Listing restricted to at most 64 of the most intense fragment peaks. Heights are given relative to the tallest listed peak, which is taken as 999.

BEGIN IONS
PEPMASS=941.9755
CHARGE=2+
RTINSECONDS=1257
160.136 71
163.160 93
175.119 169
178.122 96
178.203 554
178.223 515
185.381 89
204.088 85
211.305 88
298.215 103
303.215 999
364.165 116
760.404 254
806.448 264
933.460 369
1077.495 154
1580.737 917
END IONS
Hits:
  PHEPHEHGRPPPPDKR (90%)
PTMs: none
Chemical formula: C82H123N29O23
Explained intensity: 66%
Precursor neutral mass: 1881.936 Da
Peak annotations: 303.215: y2, 1580.737: b14, 933.460: prec-17^2, 806.448: y7, 760.404: y13^2, 175.119: y1, 1077.495: b9, 364.165: b3

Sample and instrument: Sample: Macaca mulatta. Sample conditions: material: depleted plasma; health: cortical injury of primary motor cortex; time: 14 days after injury (before second infusion). enzyme=trypsin. These are HCD spectra acquired on Orbitrap Fusion Lumos.